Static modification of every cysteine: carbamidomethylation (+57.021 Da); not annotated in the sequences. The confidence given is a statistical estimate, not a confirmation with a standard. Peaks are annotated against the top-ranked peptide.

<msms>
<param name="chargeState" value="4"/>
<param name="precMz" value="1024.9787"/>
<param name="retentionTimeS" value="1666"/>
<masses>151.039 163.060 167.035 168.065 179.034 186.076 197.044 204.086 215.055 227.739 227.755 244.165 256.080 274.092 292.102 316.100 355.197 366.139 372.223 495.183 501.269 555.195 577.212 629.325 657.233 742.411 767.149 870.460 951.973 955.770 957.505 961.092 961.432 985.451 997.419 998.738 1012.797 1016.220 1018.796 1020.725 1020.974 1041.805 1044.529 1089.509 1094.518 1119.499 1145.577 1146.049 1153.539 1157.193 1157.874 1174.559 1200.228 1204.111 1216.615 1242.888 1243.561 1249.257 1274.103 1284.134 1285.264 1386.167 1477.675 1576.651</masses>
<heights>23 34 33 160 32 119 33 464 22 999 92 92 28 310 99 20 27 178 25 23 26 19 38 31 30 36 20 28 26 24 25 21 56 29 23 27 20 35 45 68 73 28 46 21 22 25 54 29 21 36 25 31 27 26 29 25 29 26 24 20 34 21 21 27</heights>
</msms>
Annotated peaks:
244.165 → y2
355.197 → y3-NH3
372.223 → y3
501.269 → y4
577.212 → b6
629.325 → y5
742.411 → y6
870.460 → y7
957.505 → y8
961.092 → b29+++
961.432 → b29+++ isotope
1020.725 → precursor-NH3++++
1020.974 → precursor-NH3++++ isotope
1044.529 → y9
1094.518 → y31+++
1145.577 → y10
1216.615 → y11
1285.264 → b38+++
Peptide call: GDTSSEPAAGPVLHSDTSSHPTVAYSSNQATSSQLQEQPK
Assignment confidence: 90%
Other candidates: -
Observed mass: 4095.886 Da | Stretches of unproven order: G1-E6, P7-A9, G10-Q29, P39-K40

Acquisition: Enzyme: trypsin. Fragmented by HCD.